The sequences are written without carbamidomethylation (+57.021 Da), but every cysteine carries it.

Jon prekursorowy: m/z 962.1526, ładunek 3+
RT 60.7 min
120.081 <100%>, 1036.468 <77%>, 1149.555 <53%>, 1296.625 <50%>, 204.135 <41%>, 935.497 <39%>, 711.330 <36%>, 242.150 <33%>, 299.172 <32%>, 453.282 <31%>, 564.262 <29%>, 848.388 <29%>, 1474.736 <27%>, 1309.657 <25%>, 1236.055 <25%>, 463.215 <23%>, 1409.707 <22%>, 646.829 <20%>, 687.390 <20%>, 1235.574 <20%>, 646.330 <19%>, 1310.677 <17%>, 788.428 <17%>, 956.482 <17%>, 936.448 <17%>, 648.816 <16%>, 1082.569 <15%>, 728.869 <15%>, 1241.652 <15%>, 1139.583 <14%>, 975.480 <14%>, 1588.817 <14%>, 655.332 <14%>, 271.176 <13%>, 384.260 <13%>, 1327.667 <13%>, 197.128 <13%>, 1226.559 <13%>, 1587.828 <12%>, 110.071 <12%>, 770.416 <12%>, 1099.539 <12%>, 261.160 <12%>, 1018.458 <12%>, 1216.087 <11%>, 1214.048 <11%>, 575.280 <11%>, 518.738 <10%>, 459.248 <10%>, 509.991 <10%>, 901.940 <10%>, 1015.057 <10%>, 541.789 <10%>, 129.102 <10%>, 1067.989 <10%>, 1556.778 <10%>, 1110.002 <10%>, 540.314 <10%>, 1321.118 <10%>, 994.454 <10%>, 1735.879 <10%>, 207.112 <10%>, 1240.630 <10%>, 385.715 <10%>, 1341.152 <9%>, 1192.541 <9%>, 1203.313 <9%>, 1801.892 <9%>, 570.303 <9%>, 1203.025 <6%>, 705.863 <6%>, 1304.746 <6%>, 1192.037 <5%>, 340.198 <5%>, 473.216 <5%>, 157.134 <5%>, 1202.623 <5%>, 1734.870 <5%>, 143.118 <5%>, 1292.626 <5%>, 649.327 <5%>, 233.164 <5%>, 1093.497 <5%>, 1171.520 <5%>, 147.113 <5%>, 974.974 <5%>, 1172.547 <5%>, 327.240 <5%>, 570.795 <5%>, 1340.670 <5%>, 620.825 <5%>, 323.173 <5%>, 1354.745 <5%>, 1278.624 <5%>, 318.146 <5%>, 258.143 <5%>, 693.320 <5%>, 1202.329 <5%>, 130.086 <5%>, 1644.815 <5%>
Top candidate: (ac)-GALGISFTFFGTSFLFITSHFTSGDGK
Confidence: fairly confident
PTMs: acetylation on the N-terminus
Share of listed intensity explained: 47%
Bond coverage: 14 of 26
Organism: Homo sapiens
Order taken from the database: G1-I5, S6-F9, G11-S13, T18-S19, S23-D25
Labelled peaks: y1 (147.113), y2 (204.135), y5 (463.215), y6 (564.262), y7 (711.330), y8 (848.388), y10 (1036.468), y10^2+ (518.738), y11 (1149.555), y11^2+ (575.280), y12 (1296.625), y12^2+ (648.816), y13 (1409.707), y14 (1556.778), y17 (1801.892), y18^2+ (974.974), y22^2+ (1216.087), b15 (1588.817), b16 (1735.879), b25^2+ (1341.152), y1-H2O (129.102), y1-NH3 (130.086), y7-H2O (693.320), y10-H2O (1018.458), y12-H2O (1278.624), y24-NH3^2+ (1292.626), b4-H2O (323.173), internal FL-CO (233.164), internal ALG (242.150), internal GIS (258.143), internal FL (261.160), internal TSHF (473.216), H immonium (110.071), F immonium (120.081)

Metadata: Sample organism: Homo sapiens. Digestion enzyme: trypsin. Fragmentation mode: HCD.